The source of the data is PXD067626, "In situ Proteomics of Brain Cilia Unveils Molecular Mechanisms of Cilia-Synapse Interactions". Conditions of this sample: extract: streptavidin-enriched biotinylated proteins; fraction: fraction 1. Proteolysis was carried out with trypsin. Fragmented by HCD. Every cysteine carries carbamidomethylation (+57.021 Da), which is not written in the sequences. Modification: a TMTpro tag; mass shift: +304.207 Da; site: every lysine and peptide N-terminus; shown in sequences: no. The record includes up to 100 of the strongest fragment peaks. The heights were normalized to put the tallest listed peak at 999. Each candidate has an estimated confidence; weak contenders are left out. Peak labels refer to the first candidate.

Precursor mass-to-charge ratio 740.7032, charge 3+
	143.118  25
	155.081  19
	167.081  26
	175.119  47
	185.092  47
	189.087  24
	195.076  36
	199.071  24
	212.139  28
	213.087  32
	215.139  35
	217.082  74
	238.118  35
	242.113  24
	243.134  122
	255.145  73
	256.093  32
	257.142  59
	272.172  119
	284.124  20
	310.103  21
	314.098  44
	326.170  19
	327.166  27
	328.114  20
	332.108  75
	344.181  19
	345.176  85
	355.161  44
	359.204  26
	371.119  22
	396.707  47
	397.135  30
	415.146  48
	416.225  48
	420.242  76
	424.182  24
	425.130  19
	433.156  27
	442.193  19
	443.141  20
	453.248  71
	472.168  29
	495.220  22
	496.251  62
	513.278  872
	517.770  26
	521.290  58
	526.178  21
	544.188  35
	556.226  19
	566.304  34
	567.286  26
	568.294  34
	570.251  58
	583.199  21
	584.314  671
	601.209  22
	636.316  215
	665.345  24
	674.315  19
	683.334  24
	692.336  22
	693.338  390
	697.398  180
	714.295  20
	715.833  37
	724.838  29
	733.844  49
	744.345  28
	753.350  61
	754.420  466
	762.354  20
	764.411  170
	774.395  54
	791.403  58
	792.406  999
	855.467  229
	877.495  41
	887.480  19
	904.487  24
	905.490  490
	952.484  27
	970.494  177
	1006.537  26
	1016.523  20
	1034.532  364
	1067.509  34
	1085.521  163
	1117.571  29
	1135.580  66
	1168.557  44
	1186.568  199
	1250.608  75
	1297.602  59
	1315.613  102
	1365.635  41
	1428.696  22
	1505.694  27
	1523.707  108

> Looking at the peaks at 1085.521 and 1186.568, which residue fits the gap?
With a residue mass of 101.048, threonine (T) matches the gap of 101.047.

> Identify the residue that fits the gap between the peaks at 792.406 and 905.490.
A residue mass of 113.084, that of leucine or isoleucine (L/I), matches the observed gap of 113.084.

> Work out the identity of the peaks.
ion	m/z
y1	175.119
y2	272.172
y3	359.204
y4	416.225
y5	513.278
y5^2+	257.142
y6	584.314
y7	697.398
y8	754.420
y9	855.467
y10	970.494
y11	1085.521
y12	1186.568
y13	1315.613
y14	1428.696
b1	420.242
b2	521.290
b3	636.316
b4	693.338
b5	792.406
b6	905.490
b7	1034.532
b8	1135.580
b9	1250.608
b10	1365.635
b12	1523.707
y2-NH3	255.145
y5-NH3	496.251
y6-H2O	566.304
y6-NH3	567.286
y10-H2O	952.484
y11-H2O	1067.509
y12-H2O	1168.557
y13-H2O	1297.602
b5-H2O	774.395
b6-H2O	887.480
b7-H2O	1016.523
b8-H2O	1117.571
b12-H2O	1505.694
a4	665.345
a5	764.411
a6	877.495
a7	1006.537
int PG	155.081
int SP-H2O	167.081
int SP	185.092
int TD-CO	189.087
int TD-H2O	199.071
int LE-CO	215.139
int TD	217.082
int PGS	242.113
int LE	243.134
int TDD-H2O	314.098
int LET-H2O	326.170
int TDD	332.108
int LET	344.181
int TDDT	433.156

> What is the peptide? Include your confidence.
DTDGVLETDDTGIAPGSPR 99%